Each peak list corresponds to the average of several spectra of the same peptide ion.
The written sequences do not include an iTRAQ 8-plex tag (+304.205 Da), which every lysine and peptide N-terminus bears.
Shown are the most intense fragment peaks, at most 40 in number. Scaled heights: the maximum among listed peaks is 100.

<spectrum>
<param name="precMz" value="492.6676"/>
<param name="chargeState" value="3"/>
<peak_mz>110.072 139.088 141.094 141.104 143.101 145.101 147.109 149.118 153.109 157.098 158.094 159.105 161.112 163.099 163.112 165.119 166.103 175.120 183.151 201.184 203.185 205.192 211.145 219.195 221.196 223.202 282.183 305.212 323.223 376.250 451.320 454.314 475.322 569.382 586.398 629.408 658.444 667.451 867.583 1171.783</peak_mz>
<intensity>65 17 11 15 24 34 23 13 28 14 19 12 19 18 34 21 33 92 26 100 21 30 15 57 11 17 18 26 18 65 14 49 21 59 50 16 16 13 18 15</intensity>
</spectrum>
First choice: AVKPIALR
Estimated confidence: firm, 99%
Modified residues: only the fixed ones
Chemical formula: C54[13C]14H122N18[15N]2O15
Calculated monoisotopic mass: 1474.9809 Da
Matched intensity: 31%
Bond coverage: 4 of 7
Protein: NAD-dependent dihydropyrimidine dehydrogenase subunit PreA (preA, P25889)
Protein positions: 233-240
What each peak is: y(1)+ at 175.120, b(1)+ at 376.250, y(5)+ at 569.382, b(3)++ at 454.314, cleaved tag at 305.212, b(2)+ at 475.322, y(1)-NH3+ at 158.094, internal PIA at 282.183, b(6)-NH3+ at 1171.783

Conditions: The sample analysed here came from Escherichia coli. Fragmentation was carried out by HCD.